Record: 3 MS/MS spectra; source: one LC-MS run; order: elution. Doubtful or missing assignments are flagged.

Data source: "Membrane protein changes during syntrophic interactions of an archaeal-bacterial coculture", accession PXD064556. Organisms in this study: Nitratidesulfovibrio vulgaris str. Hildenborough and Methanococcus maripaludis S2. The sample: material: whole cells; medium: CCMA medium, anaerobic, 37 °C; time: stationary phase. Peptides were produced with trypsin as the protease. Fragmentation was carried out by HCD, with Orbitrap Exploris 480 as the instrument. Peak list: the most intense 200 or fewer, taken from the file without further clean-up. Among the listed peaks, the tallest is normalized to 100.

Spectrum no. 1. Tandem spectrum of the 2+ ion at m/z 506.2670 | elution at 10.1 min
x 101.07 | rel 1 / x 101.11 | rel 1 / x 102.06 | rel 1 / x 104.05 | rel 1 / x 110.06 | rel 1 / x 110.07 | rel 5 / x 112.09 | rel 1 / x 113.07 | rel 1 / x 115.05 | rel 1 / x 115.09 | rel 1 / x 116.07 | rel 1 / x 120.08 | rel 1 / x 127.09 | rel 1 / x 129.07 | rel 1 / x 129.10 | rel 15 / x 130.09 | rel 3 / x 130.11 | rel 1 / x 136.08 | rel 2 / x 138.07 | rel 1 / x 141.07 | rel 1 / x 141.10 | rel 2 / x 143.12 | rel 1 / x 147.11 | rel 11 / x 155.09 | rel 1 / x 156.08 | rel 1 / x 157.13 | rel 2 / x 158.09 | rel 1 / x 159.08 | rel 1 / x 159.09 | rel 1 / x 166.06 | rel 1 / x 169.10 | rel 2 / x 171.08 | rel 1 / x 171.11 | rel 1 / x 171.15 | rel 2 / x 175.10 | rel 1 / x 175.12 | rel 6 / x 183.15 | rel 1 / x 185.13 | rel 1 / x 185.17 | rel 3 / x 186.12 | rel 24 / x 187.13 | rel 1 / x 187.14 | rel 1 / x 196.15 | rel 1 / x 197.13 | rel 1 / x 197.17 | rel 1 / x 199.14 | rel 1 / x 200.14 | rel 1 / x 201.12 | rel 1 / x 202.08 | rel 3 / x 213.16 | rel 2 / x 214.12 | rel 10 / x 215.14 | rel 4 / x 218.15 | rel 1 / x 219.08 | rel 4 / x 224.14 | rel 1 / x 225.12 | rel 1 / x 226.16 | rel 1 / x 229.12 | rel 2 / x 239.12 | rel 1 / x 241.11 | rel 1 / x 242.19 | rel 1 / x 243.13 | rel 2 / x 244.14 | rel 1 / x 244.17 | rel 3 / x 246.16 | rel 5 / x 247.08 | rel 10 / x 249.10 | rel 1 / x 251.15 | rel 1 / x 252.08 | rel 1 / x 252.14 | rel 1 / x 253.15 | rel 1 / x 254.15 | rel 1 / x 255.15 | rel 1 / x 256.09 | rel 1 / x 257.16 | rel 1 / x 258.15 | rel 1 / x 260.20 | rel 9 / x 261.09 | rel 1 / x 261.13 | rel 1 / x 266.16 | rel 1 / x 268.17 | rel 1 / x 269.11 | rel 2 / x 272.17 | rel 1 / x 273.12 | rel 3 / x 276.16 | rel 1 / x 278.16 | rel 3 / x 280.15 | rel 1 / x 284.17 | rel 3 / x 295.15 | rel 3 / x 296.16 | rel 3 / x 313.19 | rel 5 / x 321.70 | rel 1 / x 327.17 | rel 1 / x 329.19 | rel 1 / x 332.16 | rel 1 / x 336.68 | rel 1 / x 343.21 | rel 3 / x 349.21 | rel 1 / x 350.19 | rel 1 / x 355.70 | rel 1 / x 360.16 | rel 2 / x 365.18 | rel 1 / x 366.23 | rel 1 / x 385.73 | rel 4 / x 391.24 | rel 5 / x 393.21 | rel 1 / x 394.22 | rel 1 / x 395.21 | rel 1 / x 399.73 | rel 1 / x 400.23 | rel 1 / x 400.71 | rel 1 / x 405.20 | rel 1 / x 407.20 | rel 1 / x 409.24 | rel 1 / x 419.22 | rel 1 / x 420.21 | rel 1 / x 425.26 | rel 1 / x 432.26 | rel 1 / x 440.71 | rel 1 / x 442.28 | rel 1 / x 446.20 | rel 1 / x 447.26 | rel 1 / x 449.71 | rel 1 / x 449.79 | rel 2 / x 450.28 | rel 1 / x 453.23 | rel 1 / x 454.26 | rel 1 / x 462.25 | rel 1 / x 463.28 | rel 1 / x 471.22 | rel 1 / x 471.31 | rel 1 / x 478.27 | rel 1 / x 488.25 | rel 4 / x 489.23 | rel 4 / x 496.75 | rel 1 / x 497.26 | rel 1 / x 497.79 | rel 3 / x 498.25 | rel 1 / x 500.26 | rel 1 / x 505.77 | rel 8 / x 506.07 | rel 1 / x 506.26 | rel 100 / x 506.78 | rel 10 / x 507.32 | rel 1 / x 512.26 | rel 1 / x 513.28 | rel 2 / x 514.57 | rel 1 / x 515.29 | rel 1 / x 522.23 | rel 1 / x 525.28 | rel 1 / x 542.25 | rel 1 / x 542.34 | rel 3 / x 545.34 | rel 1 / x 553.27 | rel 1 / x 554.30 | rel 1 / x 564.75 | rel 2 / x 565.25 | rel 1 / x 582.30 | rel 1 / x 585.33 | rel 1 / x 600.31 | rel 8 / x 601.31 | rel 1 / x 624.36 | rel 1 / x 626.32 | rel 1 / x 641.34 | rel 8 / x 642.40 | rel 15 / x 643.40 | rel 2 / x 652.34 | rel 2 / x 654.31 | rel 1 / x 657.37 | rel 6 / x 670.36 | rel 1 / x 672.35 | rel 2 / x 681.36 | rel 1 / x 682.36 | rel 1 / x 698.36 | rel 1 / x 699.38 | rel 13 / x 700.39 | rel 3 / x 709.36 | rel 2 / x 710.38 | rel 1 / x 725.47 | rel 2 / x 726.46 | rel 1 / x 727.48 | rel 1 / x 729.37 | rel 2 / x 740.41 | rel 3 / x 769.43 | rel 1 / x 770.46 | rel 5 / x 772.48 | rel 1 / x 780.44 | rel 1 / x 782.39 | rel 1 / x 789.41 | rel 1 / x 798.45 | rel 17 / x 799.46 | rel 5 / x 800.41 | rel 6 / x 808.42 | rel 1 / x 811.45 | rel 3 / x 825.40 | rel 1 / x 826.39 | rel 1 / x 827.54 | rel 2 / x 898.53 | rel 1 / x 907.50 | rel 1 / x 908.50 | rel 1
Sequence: unassigned
Measured neutral mass: 1010.519 Da

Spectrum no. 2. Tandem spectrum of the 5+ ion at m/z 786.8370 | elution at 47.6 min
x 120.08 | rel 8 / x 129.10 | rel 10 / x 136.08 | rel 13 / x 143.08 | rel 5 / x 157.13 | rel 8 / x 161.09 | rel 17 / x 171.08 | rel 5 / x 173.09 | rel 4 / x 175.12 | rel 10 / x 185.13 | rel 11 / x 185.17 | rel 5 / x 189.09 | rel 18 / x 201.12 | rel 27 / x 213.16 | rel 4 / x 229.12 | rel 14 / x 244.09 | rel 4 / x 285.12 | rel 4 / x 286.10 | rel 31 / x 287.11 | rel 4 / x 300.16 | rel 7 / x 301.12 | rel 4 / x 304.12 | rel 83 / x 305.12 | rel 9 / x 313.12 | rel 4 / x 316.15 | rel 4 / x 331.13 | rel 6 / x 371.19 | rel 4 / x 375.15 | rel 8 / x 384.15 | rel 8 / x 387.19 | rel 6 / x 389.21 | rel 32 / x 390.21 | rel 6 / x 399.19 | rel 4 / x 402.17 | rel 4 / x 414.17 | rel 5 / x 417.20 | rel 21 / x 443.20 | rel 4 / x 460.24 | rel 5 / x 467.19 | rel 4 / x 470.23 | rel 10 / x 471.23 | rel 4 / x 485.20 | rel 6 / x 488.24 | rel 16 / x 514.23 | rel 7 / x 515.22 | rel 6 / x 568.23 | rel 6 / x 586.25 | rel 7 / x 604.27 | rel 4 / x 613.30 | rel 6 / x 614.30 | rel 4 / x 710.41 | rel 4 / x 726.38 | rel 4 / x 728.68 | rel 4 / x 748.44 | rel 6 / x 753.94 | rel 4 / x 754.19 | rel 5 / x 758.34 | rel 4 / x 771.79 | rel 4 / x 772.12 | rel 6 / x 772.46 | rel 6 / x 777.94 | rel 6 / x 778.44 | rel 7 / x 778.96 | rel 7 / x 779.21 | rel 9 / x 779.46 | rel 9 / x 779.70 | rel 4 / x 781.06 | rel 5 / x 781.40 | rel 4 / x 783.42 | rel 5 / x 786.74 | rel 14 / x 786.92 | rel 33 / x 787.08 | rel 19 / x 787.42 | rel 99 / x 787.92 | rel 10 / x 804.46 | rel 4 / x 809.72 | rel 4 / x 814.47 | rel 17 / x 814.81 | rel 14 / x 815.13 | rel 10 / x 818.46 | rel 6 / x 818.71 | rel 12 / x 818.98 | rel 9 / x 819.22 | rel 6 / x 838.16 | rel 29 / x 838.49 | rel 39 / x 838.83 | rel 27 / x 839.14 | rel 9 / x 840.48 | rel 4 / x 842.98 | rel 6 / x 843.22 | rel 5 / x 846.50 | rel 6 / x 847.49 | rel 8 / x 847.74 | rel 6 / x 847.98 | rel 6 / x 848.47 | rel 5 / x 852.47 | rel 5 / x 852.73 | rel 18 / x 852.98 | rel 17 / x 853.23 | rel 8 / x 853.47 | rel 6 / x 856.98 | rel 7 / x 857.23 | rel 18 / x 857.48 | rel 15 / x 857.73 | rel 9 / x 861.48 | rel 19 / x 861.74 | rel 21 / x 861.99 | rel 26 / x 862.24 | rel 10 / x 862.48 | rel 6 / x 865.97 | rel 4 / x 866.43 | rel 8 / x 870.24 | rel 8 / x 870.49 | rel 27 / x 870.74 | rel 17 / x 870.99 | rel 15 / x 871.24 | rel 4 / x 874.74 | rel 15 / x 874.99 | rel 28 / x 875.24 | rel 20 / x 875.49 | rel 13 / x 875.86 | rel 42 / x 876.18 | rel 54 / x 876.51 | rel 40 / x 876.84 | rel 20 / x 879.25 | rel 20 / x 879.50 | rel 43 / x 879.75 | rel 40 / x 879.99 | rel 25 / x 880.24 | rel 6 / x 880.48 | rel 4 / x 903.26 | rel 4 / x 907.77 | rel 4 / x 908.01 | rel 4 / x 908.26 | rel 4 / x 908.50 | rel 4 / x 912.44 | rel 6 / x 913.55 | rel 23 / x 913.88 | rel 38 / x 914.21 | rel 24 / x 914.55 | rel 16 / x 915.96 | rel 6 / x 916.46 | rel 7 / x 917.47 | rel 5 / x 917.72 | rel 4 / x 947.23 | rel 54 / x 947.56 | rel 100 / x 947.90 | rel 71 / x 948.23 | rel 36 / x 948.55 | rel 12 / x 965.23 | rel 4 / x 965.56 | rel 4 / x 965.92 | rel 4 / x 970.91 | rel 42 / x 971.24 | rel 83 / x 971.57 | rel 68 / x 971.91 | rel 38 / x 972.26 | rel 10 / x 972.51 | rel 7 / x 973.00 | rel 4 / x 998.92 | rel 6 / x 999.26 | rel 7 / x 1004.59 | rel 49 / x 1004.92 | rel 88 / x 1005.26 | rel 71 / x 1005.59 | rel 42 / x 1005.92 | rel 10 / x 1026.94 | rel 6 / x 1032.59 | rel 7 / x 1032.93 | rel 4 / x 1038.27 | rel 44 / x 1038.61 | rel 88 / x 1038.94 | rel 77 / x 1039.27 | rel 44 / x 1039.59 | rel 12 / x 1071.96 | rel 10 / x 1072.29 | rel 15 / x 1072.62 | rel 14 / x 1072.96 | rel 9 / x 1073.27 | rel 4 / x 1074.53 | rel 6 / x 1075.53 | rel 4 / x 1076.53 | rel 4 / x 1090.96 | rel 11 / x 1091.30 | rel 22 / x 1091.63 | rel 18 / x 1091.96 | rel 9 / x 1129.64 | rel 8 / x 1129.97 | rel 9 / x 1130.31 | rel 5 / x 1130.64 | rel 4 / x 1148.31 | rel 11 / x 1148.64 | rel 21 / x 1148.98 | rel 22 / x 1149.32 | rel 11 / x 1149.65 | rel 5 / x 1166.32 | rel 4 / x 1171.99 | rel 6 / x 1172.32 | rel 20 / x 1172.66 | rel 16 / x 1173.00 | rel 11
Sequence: no confident match
Measured neutral mass: 3929.149 Da

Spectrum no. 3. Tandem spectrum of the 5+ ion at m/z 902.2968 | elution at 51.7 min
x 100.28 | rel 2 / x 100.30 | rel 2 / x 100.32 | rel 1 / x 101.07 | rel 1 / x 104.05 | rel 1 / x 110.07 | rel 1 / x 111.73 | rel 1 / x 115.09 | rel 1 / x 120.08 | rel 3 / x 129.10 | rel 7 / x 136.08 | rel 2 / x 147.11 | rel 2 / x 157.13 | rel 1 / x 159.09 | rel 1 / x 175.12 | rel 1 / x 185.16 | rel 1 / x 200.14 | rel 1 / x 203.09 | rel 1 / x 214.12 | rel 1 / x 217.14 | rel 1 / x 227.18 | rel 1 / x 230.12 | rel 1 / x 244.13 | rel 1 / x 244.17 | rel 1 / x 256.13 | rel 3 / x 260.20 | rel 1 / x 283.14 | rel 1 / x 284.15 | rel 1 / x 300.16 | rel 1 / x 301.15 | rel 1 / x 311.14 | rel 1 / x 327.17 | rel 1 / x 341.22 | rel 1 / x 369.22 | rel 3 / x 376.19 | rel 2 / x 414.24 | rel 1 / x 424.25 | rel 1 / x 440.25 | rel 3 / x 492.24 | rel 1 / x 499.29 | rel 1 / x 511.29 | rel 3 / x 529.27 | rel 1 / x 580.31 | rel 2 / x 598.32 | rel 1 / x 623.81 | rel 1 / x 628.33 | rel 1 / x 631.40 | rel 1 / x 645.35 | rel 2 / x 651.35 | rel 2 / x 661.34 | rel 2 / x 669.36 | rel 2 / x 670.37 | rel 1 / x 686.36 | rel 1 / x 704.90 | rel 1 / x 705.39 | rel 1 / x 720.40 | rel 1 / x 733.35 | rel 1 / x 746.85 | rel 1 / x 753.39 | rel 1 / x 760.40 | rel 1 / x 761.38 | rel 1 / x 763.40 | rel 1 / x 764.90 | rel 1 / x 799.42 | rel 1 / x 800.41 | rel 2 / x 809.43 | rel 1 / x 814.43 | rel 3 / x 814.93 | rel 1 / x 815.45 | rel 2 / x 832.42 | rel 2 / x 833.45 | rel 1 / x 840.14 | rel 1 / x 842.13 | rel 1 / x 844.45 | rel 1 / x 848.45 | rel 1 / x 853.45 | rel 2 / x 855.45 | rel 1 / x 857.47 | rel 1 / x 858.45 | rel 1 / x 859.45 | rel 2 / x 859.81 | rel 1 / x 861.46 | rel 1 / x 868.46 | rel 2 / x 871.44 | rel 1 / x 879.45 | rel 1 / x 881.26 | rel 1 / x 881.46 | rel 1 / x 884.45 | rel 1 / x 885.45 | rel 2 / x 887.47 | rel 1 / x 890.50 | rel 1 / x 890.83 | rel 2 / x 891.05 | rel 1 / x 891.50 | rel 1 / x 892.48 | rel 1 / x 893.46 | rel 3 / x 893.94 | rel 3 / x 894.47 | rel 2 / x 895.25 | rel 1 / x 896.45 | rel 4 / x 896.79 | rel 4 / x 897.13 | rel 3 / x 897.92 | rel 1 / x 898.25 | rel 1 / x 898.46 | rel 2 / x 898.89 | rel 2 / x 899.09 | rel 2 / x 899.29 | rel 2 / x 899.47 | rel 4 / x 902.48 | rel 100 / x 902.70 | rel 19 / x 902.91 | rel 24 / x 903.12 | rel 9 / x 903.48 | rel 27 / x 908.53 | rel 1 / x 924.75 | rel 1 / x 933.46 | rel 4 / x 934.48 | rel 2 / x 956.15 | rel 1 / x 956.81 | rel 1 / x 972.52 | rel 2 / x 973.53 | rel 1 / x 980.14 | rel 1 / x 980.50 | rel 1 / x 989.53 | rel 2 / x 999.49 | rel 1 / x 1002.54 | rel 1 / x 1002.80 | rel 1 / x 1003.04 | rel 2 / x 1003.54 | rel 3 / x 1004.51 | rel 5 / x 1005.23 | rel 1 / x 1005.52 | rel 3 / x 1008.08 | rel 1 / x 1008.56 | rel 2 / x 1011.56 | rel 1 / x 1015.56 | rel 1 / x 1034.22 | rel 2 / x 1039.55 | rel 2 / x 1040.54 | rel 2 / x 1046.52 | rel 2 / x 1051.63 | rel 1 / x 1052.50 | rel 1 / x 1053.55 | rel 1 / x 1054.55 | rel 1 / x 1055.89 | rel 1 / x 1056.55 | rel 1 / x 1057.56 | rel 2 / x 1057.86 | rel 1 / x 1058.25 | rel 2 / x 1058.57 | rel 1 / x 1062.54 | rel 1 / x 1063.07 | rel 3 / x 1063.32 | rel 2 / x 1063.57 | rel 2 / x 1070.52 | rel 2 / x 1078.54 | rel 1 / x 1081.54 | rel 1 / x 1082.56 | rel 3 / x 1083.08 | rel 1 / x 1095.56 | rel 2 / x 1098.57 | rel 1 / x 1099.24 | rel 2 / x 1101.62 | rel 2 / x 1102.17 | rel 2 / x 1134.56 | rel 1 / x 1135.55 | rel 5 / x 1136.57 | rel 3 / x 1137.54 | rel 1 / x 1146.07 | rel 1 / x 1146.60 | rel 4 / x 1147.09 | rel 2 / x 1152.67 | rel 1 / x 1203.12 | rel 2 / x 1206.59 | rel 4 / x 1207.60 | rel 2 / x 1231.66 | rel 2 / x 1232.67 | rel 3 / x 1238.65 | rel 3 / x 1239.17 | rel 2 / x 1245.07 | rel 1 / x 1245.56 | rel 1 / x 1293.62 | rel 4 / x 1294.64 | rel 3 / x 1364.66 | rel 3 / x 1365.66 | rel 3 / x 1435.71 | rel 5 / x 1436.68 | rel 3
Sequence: unassigned
Measured neutral mass: 4506.448 Da
Some peaks fit a peptide that may have been co-isolated: SPAIAASAMATVDELSGGR/2 at m/z 902.46, with y1 175.12, b4 369.22, y4 376.19, b5 440.25, b6 511.29, b7 598.32, y7 733.35, y8 832.42, b10 871.44, y9 933.46, y11 1135.55, y13 1293.62